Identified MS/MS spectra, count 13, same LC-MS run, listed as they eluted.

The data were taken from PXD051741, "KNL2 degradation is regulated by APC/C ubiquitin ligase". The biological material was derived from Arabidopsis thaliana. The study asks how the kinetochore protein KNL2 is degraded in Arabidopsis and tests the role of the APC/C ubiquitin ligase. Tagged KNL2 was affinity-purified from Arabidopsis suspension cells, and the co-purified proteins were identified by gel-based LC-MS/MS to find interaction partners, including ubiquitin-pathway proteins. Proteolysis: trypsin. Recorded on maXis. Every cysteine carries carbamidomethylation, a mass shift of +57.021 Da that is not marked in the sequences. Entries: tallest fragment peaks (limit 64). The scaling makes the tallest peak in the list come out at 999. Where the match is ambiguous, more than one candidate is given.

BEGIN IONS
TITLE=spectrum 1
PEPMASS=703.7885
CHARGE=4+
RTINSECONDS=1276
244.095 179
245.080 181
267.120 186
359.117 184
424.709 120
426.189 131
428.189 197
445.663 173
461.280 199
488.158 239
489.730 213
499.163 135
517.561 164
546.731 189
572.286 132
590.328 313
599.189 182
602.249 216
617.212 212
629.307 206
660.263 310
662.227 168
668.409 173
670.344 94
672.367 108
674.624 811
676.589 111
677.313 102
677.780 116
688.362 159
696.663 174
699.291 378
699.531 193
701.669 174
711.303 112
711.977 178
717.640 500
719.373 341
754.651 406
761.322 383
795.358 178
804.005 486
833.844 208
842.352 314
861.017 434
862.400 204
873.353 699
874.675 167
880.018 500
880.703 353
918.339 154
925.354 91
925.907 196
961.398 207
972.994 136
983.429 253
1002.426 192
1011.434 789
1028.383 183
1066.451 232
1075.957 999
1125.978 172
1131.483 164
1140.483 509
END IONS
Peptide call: SSGGDEEEGNVSDRGDEDEEEEASRK, probability 90%
Precursor neutral mass: 2811.125 Da
What each peak is: 461.280 y4, 590.328 y5, 719.373 y6, 424.709 y7^2, 925.907 y16^2, 1011.434 y18^2, 674.624 y18^3, 1075.957 y19^2, 717.640 y19^3, 1140.483 y20^2, 861.017 y23^3, 880.018 y24^3, 662.227 b7, 918.339 b18^2, 602.249 y10-H2O^2, 660.263 y11-NH3^2, 1002.426 y18-H2O^2, 1131.483 y20-H2O^2, 699.291 parent-H2O^4, 699.531 parent-NH3^4, 359.117 int GGDE

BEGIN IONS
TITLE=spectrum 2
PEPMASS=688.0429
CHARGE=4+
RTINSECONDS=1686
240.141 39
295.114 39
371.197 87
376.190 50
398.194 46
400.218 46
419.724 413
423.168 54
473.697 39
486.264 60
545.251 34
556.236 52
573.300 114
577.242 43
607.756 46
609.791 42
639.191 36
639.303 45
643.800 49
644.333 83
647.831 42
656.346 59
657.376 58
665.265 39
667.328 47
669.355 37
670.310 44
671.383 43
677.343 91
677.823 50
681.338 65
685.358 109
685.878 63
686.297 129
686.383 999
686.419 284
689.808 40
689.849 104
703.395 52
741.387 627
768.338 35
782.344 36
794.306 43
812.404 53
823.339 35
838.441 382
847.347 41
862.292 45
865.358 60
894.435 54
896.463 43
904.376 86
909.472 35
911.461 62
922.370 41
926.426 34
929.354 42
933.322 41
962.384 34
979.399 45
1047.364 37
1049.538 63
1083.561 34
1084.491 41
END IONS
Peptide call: MYQGAGGEAGGPGASGM[Oxidation]DDDAPPASGGAGPK, probability 90%
Precursor neutral mass: 2748.142 Da
What each peak is: 486.264 y6, 573.300 y7, 644.333 y8, 741.387 y9, 371.197 y9^2, 838.441 y10, 419.724 y10^2, 909.472 y11, 295.114 b2, 423.168 b3, 665.265 b7, 794.306 b8, 865.358 b9, 922.370 b10, 979.399 b11, 847.347 b9-H2O, 904.376 b10-H2O, 962.384 b11-NH3

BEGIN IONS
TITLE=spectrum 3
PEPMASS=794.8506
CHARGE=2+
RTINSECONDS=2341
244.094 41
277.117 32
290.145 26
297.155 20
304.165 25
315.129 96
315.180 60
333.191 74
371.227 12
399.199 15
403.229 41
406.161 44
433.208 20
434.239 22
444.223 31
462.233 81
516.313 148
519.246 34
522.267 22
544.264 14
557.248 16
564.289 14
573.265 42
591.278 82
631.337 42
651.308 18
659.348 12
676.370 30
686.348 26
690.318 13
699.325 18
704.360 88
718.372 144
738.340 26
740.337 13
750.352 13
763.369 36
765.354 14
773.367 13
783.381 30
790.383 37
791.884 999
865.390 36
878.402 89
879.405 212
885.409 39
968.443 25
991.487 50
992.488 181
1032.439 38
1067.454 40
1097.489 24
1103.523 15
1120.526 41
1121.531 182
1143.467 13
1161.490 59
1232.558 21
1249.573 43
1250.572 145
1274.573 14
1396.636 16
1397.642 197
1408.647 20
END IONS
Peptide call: DQALEM[Oxidation]FSENNFK, probability 90%
Precursor neutral mass: 1587.687 Da
What each peak is: 522.267 y4, 651.308 y5, 738.340 y6, 885.409 y7, 1032.439 y8, 1161.490 y9, 1274.573 y10, 244.094 b2, 315.129 b3, 557.248 b5, 968.443 y8-CH4SO, 1097.489 y9-CH4SO, 1143.467 y9-H2O

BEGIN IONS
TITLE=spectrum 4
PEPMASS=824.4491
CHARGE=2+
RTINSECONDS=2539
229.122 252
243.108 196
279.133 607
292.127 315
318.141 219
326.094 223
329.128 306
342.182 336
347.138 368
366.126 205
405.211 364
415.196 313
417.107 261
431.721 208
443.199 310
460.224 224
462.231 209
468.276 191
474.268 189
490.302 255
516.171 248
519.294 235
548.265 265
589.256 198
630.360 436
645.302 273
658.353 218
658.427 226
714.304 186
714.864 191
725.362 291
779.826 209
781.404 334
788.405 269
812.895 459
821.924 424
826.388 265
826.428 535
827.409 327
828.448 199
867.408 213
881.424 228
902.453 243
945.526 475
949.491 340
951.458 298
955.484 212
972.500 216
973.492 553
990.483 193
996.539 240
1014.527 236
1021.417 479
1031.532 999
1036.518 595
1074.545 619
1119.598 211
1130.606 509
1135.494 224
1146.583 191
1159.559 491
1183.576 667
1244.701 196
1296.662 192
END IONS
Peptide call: SGFILVEEDEILKR, probability 90%
Precursor neutral mass: 1646.884 Da
What each peak is: 658.427 y5, 1031.532 y8, 1130.606 y9, 292.127 b3, 405.211 b4, 990.483 b9, 1014.527 y8-NH3

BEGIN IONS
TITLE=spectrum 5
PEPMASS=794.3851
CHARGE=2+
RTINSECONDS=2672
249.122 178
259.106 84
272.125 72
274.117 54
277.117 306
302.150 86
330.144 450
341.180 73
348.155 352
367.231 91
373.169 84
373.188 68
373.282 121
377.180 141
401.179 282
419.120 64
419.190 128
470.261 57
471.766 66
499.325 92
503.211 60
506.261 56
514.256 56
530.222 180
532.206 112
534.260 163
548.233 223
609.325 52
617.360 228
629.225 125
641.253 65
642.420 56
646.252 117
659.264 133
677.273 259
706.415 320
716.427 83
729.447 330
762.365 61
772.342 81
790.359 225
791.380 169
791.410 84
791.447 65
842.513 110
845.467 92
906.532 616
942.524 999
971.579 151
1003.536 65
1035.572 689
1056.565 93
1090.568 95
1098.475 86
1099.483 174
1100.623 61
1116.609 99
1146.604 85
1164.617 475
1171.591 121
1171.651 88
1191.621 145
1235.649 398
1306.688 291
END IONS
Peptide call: LGDMDNPEVSELLR, probability 90%
Protein's organism: Arabidopsis thaliana; Precursor neutral mass: 1586.756 Da
What each peak is: 617.360 y5, 716.427 y6, 845.467 y7, 942.524 y8, 471.766 y8^2, 1056.565 y9, 1171.591 y10, 532.206 b5, 646.252 b6, 629.225 b6-NH3

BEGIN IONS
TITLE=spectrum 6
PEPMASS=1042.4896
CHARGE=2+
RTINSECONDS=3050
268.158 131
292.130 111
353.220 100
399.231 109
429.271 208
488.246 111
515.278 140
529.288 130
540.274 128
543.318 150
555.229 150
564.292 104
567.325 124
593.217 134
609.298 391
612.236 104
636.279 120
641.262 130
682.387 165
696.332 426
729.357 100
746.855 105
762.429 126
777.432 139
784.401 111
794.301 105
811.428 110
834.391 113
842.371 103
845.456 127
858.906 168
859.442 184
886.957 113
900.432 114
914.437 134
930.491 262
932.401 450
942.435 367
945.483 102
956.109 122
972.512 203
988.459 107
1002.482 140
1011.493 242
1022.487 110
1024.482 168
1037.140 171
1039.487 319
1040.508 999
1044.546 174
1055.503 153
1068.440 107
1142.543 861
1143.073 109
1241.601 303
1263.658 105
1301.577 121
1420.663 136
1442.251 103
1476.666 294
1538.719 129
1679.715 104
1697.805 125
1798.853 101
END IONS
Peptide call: GFYQLSM[Oxidation]VSEDEGAFLFK, probability 90%
Precursor neutral mass: 2082.965 Da
What each peak is: 682.387 y6, 811.428 y7, 1055.503 y9, 1142.543 y10, 1241.601 y11, 858.906 y15^2, 609.298 b5, 696.332 b6, 942.435 b8, 914.437 a8

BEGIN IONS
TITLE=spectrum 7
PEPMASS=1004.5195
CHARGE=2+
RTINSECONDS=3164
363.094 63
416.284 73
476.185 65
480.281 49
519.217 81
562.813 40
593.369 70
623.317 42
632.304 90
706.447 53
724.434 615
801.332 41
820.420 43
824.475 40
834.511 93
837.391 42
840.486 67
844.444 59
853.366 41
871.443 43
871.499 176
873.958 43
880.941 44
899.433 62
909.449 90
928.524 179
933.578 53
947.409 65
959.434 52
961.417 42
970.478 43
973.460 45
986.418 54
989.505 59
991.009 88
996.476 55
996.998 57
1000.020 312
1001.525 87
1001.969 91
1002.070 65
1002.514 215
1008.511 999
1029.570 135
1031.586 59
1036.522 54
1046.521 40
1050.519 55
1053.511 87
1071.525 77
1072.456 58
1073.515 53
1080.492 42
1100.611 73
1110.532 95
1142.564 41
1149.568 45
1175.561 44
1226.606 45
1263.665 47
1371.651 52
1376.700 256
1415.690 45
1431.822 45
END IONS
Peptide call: CSDLTELQQVQILFVSK, probability 90%
Precursor neutral mass: 2007.024 Da
What each peak is: 480.281 y4, 593.369 y5, 706.447 y6, 834.511 y7, 933.578 y8, 1431.822 y12, 363.094 b3, 476.185 b4, 947.409 b8, 1415.690 b12, 801.332 b7-H2O
Further peaks fit a co-eluting peptide: DFAGQINLNTSNMWGIVK (2+, m/z 1004.50): 416.284 y4, 519.217 b5, 632.304 b6, 1149.568 y10, 1376.700 y12

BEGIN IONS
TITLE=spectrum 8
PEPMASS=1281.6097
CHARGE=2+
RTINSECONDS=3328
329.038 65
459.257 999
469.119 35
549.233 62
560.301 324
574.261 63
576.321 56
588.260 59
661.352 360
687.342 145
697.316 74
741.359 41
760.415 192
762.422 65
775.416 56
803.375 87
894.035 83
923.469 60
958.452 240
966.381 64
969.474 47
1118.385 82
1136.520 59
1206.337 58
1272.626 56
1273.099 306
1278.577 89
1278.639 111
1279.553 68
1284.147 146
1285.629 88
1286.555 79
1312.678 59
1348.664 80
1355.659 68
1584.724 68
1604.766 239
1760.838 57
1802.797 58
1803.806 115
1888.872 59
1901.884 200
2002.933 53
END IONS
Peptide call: DVDMLLDGVQEDTEEIVTTPTNK, probability 90%
Precursor neutral mass: 2561.205 Da
What each peak is: 459.257 y4, 560.301 y5, 661.352 y6, 760.415 y7, 1604.766 y14, 1760.838 y16, 574.261 b5, 687.342 b6, 958.452 b9, 1802.797 b16, 1901.884 b17, 2002.933 b18, 1272.626 parent-H2O^2, 1273.099 parent-NH3^2, 1803.806 b16 iso1

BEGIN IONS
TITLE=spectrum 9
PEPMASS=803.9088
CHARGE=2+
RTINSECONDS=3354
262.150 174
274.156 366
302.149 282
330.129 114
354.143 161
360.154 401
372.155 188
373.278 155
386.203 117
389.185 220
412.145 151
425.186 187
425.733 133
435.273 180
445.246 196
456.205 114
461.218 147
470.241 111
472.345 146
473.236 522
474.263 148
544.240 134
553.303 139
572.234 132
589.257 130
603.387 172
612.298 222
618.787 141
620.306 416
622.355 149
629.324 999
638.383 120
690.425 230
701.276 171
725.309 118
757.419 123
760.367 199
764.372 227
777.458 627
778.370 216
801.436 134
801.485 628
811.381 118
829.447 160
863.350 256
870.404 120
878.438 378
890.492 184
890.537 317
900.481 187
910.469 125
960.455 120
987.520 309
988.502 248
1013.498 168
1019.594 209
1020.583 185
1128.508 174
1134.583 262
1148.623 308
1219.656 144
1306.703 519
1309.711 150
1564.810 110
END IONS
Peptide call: [Gln->pyro-Glu]-QTFLFSATVPEEVR, probability 90%
Precursor neutral mass: 1605.803 Da
What each peak is: 629.324 y5, 829.447 y7, 900.481 y8, 987.520 y9, 1134.583 y10, 360.154 b3, 473.236 b4, 620.306 b5, 778.370 b7, 386.203 y3-NH3, 612.298 y5-NH3, 456.205 b4-NH3, 760.367 b7-H2O, 445.246 a4

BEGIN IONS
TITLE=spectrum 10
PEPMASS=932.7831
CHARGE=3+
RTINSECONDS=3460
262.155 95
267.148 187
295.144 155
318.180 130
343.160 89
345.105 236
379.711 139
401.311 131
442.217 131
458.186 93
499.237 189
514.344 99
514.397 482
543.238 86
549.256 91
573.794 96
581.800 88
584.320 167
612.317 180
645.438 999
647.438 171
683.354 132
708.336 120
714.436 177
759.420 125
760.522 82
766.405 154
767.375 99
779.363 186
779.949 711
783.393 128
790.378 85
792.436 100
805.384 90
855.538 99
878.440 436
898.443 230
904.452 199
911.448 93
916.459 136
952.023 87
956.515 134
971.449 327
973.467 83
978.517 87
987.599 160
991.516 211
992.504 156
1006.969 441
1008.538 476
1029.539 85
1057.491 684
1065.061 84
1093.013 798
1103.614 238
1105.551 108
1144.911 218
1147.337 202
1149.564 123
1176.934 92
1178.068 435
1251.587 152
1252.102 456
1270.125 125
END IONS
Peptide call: FFFGLATAPAHAEDDLDDAWLQFAK, probability 90%
Precursor neutral mass: 2795.327 Da
What each peak is: 792.436 y6, 978.517 y8, 971.449 y17^2, 1006.969 y18^2, 1057.491 y19^2, 1093.013 y20^2, 1149.564 y21^2, 1178.068 y22^2, 1251.587 y23^2, 295.144 b2, 442.217 b3, 499.237 b4, 612.317 b5, 683.354 b6, 766.405 b7-H2O, 267.148 a2, 584.320 a5, 318.180 int FGL

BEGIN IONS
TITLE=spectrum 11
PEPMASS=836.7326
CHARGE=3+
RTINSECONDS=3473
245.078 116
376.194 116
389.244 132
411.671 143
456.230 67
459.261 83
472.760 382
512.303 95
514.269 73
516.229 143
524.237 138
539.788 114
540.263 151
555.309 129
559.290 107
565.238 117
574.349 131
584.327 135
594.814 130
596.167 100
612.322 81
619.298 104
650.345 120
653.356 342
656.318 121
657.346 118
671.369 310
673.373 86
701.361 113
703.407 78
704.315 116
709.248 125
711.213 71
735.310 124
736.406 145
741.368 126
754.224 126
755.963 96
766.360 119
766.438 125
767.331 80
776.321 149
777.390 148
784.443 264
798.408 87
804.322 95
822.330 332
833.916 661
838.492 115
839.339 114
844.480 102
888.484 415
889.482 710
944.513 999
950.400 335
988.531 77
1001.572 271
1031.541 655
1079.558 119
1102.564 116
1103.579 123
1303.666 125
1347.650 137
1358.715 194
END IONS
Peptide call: GMCSCLIQVLDEASPVEVMELK, probability 90%
Precursor neutral mass: 2507.176 Da
What each peak is: 389.244 y3, 944.513 y8, 472.760 y8^2, 1031.541 y9, 1102.564 y10, 596.167 b5, 709.248 b6, 822.330 b7, 950.400 b8, 804.322 b7-H2O

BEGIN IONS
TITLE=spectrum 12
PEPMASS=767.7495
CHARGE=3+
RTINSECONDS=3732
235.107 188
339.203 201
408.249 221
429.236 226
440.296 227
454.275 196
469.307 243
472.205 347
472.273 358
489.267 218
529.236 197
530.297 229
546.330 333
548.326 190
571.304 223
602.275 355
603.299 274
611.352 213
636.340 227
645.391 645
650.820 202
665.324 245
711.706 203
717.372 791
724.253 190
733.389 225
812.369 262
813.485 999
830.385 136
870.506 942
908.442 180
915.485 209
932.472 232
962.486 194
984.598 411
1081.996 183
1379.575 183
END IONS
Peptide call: DFLLDLQSGTLDLGPAVTALNK, probability 90%
Precursor neutral mass: 2300.227 Da
What each peak is: 546.330 y5, 645.391 y6, 813.485 y8, 870.506 y9, 489.267 b4, 717.372 b6, 932.472 b8, 235.107 a2, 339.203 int LGPA

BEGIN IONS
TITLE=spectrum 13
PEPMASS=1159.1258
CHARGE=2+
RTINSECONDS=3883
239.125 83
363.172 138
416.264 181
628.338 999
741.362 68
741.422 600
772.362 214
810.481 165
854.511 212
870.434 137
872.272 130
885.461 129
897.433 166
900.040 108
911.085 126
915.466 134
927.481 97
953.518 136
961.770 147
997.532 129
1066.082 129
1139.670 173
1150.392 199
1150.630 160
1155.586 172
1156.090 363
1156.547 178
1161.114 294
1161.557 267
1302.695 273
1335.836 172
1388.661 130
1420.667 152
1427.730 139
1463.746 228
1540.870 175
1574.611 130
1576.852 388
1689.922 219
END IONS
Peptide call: EMASVLLSALYADVILPDQIR, probability 90%
Precursor neutral mass: 2316.237 Da
What each peak is: 416.264 y3, 628.338 y5, 741.422 y6, 854.511 y7, 1302.695 y11, 1463.746 b14, 1576.852 b15, 1689.922 b16, 997.532 b10-H2O, 1150.630 parent-NH3^2